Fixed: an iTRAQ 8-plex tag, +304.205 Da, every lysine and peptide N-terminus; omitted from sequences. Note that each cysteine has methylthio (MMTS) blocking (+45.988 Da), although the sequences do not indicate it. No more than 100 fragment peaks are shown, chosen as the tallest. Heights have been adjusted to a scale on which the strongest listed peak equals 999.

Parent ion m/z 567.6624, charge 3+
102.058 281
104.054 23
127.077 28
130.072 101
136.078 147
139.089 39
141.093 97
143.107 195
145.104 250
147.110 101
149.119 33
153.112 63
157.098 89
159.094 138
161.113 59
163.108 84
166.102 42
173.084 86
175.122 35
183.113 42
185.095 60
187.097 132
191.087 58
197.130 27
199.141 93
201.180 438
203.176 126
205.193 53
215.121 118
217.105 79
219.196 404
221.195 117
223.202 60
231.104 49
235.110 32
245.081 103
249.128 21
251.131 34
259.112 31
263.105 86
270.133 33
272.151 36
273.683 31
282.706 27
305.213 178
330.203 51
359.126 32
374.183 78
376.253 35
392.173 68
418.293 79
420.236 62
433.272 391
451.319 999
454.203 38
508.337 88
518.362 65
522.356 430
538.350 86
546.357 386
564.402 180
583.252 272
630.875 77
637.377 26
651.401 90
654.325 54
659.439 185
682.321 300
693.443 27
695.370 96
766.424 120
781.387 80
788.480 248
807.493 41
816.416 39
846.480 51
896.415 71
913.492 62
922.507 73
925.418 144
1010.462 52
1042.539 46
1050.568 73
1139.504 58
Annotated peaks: y_1 (451.32), y_2 (522.36), y_3 (651.40), y_4 (766.42), y_5 (913.49), y_6 (1042.54), b_1 (433.27), b_2 (546.36), b_3 (659.44), b_4 (788.48), b_6 (1050.57), a_2 (518.36), cleaved tag (305.21)
Possible peptides:
1) QLLEFDEAK (99%)
Precursor mass error: +2.8 ppm; Matched intensity: 34%; Bond coverage: 8 of 8

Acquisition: Species in the dataset: Lupinus albus and Lupinus mutabilis. Experimental condition: material: embryonic axes; time: 96 h in vitro culture; medium: Heller medium. The digest was prepared with trypsin. Instrument | Q Exactive.